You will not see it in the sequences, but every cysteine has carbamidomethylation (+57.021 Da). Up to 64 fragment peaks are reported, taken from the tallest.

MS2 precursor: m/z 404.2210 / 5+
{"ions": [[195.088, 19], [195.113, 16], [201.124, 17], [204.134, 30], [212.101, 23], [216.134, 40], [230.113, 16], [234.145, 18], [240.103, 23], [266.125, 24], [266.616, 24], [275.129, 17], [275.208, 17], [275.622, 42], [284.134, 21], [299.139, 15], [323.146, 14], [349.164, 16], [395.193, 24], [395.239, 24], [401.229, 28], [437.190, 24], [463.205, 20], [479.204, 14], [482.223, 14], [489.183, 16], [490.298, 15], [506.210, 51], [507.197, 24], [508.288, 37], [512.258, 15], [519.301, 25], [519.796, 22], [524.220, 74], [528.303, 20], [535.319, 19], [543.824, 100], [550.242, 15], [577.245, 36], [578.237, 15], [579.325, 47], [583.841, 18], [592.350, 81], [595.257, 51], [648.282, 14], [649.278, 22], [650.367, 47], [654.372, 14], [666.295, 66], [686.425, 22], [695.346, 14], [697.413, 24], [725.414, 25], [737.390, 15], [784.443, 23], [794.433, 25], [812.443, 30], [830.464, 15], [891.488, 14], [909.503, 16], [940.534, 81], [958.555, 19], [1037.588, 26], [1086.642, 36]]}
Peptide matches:
#1 AGHGNSAAAPPPFRPVGASKK, near certain
Mods: none
Monoisotopic mass: 2016.0653 Da
Precursor mass error: +1.6 ppm
Share of listed intensity explained: 49%
From protein: Cilia-and flagella-associated protein 96 (LMXM_09_0210, E9AMM0)
Species: Leishmania mexicana
Residues whose order the peaks leave open: A1-H3, A9-P10, P12-R14, P15-V16, G17-S19
Fragment annotation: 195.088 internal GH, 195.113 internal PP, 212.101 internal SAA-H2O, 216.134 internal SK, 230.113 internal SAA, 266.125 b3, 275.208 y2, 323.146 b4, 395.239 y11 3+, 401.229 internal PFR, 437.190 b5, 490.298 y5, 506.210 b6-H2O, 507.197 b6-NH3, 524.220 b6, 543.824 y10 2+, 577.245 b7-H2O, 578.237 b7-NH3, 583.841 y11-NH3 2+, 592.350 y11 2+, 595.257 b7, 648.282 b8-H2O, 654.372 internal PFRPVG, 666.295 b8, 686.425 y7, 1086.642 y10

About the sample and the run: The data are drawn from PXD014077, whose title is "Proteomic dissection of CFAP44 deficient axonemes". The analysed material came from Leishmania mexicana MHOM/GT/2001/U1103. The sample: strain: MHOM/GT/2001/U1103 Cas9 T7; material: flagellar skeletons (axonemes) of promastigotes; genotype: parental (Cas9 T7); extract: detergent- and salt-insoluble flagellar skeleton fraction. Peptides were produced with trypsin as the protease. Peptides were fragmented with HCD and the spectra were recorded on Q Exactive.